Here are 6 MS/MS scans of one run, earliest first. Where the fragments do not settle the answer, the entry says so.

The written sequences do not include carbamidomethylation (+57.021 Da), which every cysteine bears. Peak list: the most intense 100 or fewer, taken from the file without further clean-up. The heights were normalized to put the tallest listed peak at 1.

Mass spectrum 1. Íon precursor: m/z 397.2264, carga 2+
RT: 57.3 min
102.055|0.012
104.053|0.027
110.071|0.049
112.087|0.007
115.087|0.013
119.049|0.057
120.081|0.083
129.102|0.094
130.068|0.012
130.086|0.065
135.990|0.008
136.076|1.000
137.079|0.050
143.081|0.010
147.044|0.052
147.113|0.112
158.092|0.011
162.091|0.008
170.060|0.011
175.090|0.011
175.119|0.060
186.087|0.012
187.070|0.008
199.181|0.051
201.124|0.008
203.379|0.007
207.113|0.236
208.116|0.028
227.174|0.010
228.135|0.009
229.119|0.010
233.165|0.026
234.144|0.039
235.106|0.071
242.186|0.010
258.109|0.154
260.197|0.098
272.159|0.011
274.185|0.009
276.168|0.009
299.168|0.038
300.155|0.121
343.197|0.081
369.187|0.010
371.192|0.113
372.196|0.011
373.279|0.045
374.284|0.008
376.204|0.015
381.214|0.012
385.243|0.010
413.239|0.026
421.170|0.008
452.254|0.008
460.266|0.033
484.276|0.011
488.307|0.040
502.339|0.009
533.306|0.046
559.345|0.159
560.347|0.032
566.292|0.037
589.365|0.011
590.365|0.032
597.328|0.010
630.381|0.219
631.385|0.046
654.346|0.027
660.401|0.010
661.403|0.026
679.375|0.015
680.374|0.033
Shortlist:
#1 YAADLIK (95%)
Elemental formula: C37H60N8O11; Intensity explained: 74%; Bond coverage: 6 of 6
Explained peaks:
  115.087 AA-CO internal
  129.102 y1-H2O
  130.086 y1-NH3
  136.076 Imm-Y
  137.079 Imm-Y iso1
  143.081 AA internal
  147.113 y1
  187.070 AD internal
  199.181 LI-CO internal
  201.124 DL-CO internal
  207.113 a2
  208.116 a2 iso1
  227.174 LI internal
  229.119 DL internal
  235.106 b2
  242.186 y2-H2O
  258.109 AAD internal
  260.197 y2
  300.155 ADL internal
  371.192 AADL internal
  372.196 AADL internal iso1
  373.279 y3
  374.284 y3 iso1
  413.239 ADLI internal
  421.170 b4
  488.307 y4
  559.345 y5
  560.347 y5 iso1
  630.381 y6
  631.385 y6 iso1

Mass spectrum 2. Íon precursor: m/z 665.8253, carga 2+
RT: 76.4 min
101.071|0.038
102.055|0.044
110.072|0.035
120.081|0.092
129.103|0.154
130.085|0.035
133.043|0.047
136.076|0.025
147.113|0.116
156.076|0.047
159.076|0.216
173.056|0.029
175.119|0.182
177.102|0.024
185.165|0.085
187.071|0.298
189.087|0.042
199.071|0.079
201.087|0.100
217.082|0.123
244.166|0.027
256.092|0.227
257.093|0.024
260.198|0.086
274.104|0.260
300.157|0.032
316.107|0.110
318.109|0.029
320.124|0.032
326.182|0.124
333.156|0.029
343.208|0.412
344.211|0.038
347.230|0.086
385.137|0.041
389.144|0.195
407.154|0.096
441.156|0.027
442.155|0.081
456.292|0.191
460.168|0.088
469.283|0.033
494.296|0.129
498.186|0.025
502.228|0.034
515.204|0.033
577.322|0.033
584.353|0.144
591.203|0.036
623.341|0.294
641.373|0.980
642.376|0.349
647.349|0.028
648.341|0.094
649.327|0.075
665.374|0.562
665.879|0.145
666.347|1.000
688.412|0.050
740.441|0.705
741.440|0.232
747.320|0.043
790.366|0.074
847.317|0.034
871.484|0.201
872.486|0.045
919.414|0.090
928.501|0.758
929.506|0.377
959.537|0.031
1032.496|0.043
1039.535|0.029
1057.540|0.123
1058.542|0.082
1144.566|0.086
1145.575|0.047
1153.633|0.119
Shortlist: no confident match

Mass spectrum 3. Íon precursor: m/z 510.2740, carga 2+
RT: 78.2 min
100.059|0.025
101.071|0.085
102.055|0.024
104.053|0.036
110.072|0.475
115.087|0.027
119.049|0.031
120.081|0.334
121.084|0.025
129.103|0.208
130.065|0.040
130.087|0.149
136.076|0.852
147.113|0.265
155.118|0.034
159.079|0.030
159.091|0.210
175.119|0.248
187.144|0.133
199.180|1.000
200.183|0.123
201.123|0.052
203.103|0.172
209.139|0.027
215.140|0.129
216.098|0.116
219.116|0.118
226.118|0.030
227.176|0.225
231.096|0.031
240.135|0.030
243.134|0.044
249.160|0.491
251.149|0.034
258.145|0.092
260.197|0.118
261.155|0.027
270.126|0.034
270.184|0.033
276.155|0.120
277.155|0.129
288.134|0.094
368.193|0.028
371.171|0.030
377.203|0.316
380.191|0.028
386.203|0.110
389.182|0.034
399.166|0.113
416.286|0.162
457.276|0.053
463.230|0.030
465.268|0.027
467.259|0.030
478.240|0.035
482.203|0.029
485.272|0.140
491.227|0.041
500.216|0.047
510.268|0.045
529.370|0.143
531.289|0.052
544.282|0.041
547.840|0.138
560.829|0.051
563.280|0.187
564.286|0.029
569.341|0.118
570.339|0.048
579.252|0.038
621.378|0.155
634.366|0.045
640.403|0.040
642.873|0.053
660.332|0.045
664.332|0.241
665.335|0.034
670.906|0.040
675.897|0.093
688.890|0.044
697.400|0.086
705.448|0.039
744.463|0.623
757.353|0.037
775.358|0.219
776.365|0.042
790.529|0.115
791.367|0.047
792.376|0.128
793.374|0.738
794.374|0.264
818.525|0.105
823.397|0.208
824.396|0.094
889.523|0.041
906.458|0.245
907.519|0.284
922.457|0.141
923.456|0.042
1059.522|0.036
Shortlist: unidentified

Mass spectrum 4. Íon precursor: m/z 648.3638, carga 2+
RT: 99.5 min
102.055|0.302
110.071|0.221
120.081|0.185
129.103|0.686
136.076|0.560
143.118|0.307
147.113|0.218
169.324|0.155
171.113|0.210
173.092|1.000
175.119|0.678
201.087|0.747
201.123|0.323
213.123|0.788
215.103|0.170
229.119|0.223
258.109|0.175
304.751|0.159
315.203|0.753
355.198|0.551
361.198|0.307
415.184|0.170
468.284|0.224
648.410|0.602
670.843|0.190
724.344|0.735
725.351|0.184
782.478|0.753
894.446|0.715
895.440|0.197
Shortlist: no peptide assigned

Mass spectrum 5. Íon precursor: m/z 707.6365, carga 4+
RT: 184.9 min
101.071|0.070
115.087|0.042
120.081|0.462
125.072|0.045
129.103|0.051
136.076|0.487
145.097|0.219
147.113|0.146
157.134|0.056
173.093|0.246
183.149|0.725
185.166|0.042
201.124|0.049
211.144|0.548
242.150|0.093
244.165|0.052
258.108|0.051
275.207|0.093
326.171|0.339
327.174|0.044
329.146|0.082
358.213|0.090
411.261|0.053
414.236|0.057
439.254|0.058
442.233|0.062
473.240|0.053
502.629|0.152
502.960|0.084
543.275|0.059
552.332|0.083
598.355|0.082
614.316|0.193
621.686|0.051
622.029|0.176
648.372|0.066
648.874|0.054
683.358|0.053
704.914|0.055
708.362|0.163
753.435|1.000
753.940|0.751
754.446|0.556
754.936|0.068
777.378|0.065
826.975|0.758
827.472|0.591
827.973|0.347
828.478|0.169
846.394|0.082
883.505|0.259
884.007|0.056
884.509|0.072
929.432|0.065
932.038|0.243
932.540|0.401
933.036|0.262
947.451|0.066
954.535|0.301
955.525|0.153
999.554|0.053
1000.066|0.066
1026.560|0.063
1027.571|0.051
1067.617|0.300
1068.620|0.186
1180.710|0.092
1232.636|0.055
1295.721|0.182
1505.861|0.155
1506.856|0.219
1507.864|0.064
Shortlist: not identified

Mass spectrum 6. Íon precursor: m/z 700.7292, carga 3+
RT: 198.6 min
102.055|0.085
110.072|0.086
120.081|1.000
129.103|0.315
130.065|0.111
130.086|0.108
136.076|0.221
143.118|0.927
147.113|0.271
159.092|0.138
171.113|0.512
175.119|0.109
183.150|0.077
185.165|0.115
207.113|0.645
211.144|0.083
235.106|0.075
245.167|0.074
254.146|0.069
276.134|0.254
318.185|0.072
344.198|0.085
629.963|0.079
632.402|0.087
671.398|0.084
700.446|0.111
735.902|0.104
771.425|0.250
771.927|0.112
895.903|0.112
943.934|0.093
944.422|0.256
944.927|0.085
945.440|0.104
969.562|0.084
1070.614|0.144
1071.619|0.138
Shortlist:
#1 GIAGFLAESALTSHLSALTLK (90%)
Elemental formula: C95H158N24O29; Intensity explained: 63%; Bond coverage: 8 of 20
Explained peaks:
  102.055 Imm-E
  110.072 Imm-H
  120.081 Imm-F
  129.103 y1-H2O
  130.086 y1-NH3
  143.118 a2
  147.113 y1
  171.113 b2
  276.134 AGF internal
  632.402 y6
  671.398 y13++
  735.902 y14++
  771.425 y15++
  771.927 y15++ iso1
  969.562 y9
  1070.614 y10
  1071.619 y10 iso1

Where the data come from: The protease used was trypsin. Data acquired on Q Exactive.